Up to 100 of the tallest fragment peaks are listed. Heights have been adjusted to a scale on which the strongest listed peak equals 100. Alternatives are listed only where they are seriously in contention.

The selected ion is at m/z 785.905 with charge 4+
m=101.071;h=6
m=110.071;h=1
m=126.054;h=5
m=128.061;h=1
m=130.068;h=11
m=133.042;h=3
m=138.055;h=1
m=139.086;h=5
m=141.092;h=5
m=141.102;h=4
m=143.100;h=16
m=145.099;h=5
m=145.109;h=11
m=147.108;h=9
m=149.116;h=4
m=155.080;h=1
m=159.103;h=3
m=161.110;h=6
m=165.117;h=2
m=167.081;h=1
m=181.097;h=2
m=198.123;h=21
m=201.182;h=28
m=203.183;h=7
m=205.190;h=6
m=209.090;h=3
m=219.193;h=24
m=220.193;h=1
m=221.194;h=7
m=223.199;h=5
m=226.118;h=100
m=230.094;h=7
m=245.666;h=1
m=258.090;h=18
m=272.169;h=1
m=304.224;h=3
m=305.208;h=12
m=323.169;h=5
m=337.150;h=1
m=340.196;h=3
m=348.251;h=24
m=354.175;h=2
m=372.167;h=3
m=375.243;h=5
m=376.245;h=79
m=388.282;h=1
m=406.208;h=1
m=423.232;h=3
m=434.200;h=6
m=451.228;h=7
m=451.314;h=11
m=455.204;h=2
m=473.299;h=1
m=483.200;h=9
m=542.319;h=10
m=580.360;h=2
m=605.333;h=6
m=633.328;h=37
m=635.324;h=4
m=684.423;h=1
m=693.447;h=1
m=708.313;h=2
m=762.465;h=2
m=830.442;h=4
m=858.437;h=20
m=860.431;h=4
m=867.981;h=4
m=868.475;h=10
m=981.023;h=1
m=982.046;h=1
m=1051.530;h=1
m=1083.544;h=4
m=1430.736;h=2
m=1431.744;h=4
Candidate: [iTRAQ8plex]-APC[Carbamidomethyl]PQPQPQPPGK[iTRAQ8plex]C[Carbamidomethyl]ES[Phospho]LEK[iTRAQ8plex]
Confidence: confident, 99%
Chemical formula: C112[13C]21H219N35[15N]3O42PS2; Theoretical neutral mass: 3139.5964 Da; Order taken from the database: P4-Q5, P6-Q7, P8-E15
Fragment ions: {"y1 +K[iTRAQ8plex]": 451.314, "y2 +E": 580.360, "y3 +L": 693.447, "y4 +S[Phospho]": 860.431, "b1 +[iTRAQ8plex]-A": 376.245, "b2 +P": 473.299, "b3 +C[Carbamidomethyl]": 633.328, "b5 +PQ": 858.437, "b7 +PQ": 1083.544, "y4-H3PO4": 762.465, "y6-H3PO4": 1051.530, "y10-H3PO4 2+": 867.981, "a1": 348.251, "a3": 605.333, "a5": 830.442, "internal PQP": 323.169, "internal QPQ": 354.175, "internal PQPQ": 451.228, "internal PC[Carbamidomethyl]PQ": 483.200, "Q immonium": 101.071, "C(cam) immonium": 133.042, "cleaved tag": 305.208}

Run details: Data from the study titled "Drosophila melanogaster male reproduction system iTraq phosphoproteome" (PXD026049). The origin of the sample is Drosophila melanogaster. Recorded for this sample: material: male reproductive system (testis, accessory gland, ejaculatory duct, ejaculatory bulb); extract: TiO2 phosphopeptide enrichment; mixed conditions: Wolbachia wMel-infected and uninfected males, 3 replicates each. Digest: trypsin. Instrument: Q Exactive HF; fragmentation: HCD.